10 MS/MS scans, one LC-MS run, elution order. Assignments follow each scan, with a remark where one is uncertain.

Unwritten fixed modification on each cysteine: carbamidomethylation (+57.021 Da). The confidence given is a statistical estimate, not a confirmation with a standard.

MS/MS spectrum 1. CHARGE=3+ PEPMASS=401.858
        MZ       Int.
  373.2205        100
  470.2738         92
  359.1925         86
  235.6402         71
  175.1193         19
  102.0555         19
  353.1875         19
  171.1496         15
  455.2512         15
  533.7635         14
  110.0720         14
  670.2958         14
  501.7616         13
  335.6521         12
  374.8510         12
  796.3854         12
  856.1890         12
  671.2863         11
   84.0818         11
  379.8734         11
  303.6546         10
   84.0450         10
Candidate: no confident match

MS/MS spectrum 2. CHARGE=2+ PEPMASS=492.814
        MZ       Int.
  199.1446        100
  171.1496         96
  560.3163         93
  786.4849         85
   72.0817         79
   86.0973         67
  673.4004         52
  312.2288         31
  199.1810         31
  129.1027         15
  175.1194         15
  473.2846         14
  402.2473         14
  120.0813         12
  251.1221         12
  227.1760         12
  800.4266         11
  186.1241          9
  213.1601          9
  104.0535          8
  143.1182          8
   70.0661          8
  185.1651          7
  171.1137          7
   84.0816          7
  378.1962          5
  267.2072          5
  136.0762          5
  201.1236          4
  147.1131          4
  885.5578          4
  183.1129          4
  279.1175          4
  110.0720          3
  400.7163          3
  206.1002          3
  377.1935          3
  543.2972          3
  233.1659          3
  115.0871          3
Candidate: AKIVLLGDR, probability 55%
Matched peaks:
175.1194	y1
183.1129	b2-NH3
72.0817	imm(V)
84.0816	imm(K-NH3)
86.0973	imm(L/I)

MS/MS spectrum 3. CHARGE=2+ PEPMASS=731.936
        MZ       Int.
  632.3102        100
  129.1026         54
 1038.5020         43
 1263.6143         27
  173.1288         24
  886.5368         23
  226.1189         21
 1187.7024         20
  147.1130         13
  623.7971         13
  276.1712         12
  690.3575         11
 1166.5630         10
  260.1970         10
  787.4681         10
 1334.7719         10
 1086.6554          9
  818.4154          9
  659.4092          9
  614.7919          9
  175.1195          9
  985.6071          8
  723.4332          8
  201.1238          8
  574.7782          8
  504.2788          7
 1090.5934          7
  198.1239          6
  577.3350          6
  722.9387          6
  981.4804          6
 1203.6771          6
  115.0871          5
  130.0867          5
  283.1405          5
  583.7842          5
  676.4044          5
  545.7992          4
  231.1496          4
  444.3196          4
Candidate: FTTVVQSQALLKK, probability 60%
Matched peaks:
147.1130	y1
129.1026	y1-H2O
130.0867	y1-NH3
722.9387	precursor-H2O++
723.4332	precursor-NH3++
Likely interfering peptide: TVPQGYQWTVER, 2+, precursor 732.37. Ions: y1 175.1195, b2 201.1238, y4 504.2788, y5 690.3575, y6 818.4154, y7 981.4804, y8 1038.5020, y9 1166.5630, y10 1263.6143

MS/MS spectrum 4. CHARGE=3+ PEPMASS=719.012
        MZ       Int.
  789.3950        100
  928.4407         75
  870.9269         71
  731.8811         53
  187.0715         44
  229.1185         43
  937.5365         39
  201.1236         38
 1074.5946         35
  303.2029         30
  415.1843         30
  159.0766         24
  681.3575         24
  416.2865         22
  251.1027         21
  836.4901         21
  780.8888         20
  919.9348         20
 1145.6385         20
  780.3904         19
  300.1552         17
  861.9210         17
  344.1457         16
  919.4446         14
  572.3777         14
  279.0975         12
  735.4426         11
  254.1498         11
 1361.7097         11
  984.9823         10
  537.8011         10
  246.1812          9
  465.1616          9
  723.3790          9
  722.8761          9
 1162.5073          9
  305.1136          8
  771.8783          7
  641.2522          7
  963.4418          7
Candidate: ADIDYNTSEAHTTYGVLGVK selected as M+1, probability 90%
Chemical formula: C94H144N24O34
Residues the ladder does not order: A1-D2, Y5-N6, S8-E9, G15-V16, V19-K20
Matched peaks:
246.1812	y2
303.2029	y3
416.2865	y4
572.3777	y6
735.4426	y7
836.4901	y8
937.5365	y9
1074.5946	y10
537.8011	y10++
1145.6385	y11
1361.7097	y13
681.3575	y13++
731.8811	y14++
187.0715	b2
300.1552	b3
415.1843	b4
722.8761	y14-H2O++
780.3904	y15-NH3++
861.9210	y16-NH3++
159.0766	a2
201.1236	internal DI-CO
229.1185	internal DI
251.1027	internal DY-CO
279.0975	internal DY
344.1457	internal DID
723.3790	y14-H2O++ isotope
780.8888	y15-NH3++ isotope

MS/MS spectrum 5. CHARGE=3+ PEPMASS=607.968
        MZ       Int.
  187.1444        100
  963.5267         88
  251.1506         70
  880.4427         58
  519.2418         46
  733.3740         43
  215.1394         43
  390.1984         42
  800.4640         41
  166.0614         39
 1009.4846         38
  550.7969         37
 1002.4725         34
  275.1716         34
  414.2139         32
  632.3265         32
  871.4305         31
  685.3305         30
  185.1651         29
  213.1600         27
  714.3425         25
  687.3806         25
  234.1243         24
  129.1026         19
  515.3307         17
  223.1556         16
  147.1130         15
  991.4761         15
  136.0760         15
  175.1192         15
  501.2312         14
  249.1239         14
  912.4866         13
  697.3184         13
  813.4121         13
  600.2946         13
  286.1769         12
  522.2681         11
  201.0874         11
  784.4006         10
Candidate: unassigned
Part of the spectrum fits: TLAEGQNVEFTIENGAK, 3+, precursor 607.64. Ions: y1 147.1130, b2 215.1394, y3 275.1716, b3 286.1769, b6 600.2946, b7 714.3425, b8 813.4121

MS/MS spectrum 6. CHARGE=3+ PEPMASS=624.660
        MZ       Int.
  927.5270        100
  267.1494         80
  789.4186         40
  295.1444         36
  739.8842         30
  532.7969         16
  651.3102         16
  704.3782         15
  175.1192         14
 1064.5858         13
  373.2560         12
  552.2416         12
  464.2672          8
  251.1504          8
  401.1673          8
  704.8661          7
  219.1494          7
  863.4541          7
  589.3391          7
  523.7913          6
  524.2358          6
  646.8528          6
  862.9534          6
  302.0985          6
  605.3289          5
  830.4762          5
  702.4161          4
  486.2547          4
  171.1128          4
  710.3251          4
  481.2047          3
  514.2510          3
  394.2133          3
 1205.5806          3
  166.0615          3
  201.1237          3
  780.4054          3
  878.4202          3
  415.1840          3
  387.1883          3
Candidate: FFVADDIHPQTLDVVR, probability 99%
Chemical formula: C86H130N22O25
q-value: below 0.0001
Taxon: Photorhabdus laumondii
Residues the ladder does not order: A4-D5, T11-D13
Matched peaks:
175.1192	y1
373.2560	y3
702.4161	y6
830.4762	y7
927.5270	y8
464.2672	y8++
1064.5858	y9
532.7969	y9++
589.3391	y10++
646.8528	y11++
739.8842	y13++
789.4186	y14++
862.9534	y15++
295.1444	b2
394.2133	b3
523.7913	y9-H2O++
267.1494	a2
171.1128	internal VA
251.1504	internal IH
302.0985	internal ADD
401.1673	internal VADD
415.1840	internal ADDI
481.2047	internal DDIH
863.4541	y15++ isotope

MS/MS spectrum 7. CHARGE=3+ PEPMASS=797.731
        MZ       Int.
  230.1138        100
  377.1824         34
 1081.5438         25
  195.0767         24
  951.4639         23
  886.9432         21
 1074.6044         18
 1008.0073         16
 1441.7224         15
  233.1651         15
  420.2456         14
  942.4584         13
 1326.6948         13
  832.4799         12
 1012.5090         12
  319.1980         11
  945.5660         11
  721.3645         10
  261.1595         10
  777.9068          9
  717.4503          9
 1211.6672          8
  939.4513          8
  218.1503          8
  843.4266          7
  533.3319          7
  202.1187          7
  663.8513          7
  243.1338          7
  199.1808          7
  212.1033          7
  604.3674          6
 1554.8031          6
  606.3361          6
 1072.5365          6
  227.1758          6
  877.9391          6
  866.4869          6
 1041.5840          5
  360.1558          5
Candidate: no reliable match

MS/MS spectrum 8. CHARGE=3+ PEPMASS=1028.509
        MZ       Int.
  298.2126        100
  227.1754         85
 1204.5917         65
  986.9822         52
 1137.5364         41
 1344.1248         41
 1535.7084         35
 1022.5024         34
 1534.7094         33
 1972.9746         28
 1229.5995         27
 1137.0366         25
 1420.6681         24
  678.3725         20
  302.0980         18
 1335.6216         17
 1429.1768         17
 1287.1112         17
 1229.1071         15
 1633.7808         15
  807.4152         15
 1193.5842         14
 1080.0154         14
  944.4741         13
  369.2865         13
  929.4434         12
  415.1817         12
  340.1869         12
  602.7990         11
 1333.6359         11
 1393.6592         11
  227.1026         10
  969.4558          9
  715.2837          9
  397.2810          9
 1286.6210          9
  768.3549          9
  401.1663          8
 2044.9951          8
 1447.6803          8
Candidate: unidentified

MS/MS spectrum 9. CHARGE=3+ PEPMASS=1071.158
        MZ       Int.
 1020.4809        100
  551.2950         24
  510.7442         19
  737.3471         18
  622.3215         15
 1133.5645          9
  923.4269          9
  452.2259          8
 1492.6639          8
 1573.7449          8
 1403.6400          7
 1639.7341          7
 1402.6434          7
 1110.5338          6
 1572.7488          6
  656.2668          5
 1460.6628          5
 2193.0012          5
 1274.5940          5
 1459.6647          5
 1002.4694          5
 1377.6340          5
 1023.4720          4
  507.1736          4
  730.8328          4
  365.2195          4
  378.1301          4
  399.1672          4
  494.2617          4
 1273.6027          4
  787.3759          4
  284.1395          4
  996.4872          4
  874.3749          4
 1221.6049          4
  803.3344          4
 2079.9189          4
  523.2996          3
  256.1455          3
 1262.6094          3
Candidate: unidentified

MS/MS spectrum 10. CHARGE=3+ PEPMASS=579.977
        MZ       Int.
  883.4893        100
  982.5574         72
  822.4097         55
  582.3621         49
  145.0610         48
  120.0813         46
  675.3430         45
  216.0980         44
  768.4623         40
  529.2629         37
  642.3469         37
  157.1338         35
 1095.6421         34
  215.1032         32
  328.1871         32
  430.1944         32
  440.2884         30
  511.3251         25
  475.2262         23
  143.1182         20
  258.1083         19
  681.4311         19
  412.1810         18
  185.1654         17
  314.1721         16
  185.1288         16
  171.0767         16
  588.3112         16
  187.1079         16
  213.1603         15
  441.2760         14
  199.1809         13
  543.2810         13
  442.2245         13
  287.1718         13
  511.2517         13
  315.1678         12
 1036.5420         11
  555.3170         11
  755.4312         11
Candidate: ALDAALFTIFSINGER, probability 99%
Chemical formula: C79H124N20O24
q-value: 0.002
Taxon: Photorhabdus laumondii
Residues the ladder does not order: A1-L2, D3-L6, T8-I9, N13-R16
Matched peaks:
475.2262	y4
588.3112	y5
675.3430	y6
822.4097	y7
1036.5420	y9
185.1288	b2
555.3170	b6
157.1338	a2
258.1083	internal DAA
315.1678	internal SIN
120.0813	imm(F)

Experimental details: The sample originates from Photorhabdus laumondii. Cleaved with trypsin. Source instrument: Q Exactive.